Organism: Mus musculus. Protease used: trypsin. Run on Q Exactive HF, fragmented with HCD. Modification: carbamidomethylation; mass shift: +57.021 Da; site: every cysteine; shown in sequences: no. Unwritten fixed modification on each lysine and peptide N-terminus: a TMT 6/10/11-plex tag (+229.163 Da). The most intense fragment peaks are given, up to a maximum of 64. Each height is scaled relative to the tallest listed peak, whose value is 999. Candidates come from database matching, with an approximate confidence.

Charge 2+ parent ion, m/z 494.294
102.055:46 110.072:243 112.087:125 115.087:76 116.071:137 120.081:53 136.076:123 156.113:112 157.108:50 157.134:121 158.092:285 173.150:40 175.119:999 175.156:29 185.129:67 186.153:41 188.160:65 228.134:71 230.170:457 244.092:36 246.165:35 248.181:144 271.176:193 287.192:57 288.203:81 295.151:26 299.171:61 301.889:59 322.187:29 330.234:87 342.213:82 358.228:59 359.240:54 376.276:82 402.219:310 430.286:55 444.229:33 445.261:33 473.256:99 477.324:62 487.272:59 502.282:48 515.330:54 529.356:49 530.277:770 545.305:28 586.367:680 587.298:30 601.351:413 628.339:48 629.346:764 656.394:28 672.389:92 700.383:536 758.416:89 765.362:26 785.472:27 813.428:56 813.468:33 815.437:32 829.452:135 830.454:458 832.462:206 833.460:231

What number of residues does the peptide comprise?
The peptide is 8 residues long.

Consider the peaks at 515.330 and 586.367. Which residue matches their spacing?
The distance between the peaks is 71.037, which fits the residue mass of alanine (A), 71.037.

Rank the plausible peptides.
* GDAGVALR	secure, 99%

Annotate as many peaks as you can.
112.087 (immonium R-NH3), 157.108 (y1-H2O), 157.134 (int(AL-CO)), 158.092 (y1-NH3), 175.119 (y1), 185.129 (int(AL)), 228.134 (int(AGV)), 230.170 (whole tag), 244.092 (int(DAG)), 271.176 (y2-NH3), 287.192 (b1), 288.203 (y2), 299.171 (int(AGVA)), 342.213 (y3-NH3), 359.240 (y3), 402.219 (b2), 445.261 (a3), 473.256 (b3), 502.282 (a4), 515.330 (y5), 530.277 (b4), 586.367 (y6), 601.351 (a5), 629.346 (b5), 672.389 (a6), 700.383 (b6), 785.472 (a7), 813.468 (b7)

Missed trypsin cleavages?
Missed sites: 0.

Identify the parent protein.
Tripartite motif-containing protein 72 (Trim72, Q1XH17), residues 199 to 206.